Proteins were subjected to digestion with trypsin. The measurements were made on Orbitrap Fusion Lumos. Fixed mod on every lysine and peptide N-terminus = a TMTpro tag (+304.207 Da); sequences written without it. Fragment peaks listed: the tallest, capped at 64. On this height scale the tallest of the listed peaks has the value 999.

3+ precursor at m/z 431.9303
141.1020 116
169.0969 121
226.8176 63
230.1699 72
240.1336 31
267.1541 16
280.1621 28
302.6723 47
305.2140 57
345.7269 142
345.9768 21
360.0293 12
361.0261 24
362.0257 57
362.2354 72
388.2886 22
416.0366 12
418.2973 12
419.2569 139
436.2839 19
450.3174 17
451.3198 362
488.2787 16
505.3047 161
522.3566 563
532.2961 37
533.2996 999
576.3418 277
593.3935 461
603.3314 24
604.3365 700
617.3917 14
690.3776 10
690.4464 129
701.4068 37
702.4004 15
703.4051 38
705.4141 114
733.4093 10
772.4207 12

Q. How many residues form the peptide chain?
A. 8 residues.

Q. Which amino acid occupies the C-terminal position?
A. That is lysine (K).

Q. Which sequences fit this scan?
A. GGNAPAAK
Assignment confidence: 0.99

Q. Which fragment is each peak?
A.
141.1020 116 internal AP-CO
169.0969 121 internal AP
226.8176 63 unknown
230.1699 72 unknown
240.1336 31 internal APA
267.1541 16 unknown
280.1621 28 unknown
302.6723 47 unknown
305.2140 57 whole tag
345.7269 142 y4++
345.9768 21 unknown
360.0293 12 unknown
361.0261 24 unknown
362.0257 57 unknown
362.2354 72 b1
388.2886 22 unknown
416.0366 12 unknown
418.2973 12 unknown
419.2569 139 b2
436.2839 19 unknown
450.3174 17 unknown
451.3198 362 y1
488.2787 16 unknown
505.3047 161 a3
522.3566 563 y2
532.2961 37 unknown
533.2996 999 b3
576.3418 277 a4
593.3935 461 y3
603.3314 24 unknown
604.3365 700 b4
617.3917 14 unknown
690.3776 10 unknown
690.4464 129 y4
701.4068 37 unknown
702.4004 15 unknown
703.4051 38 unknown
705.4141 114 unknown
733.4093 10 unknown
772.4207 12 b6

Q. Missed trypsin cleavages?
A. No.

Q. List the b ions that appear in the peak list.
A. b1, b2, b3, b4 and b6.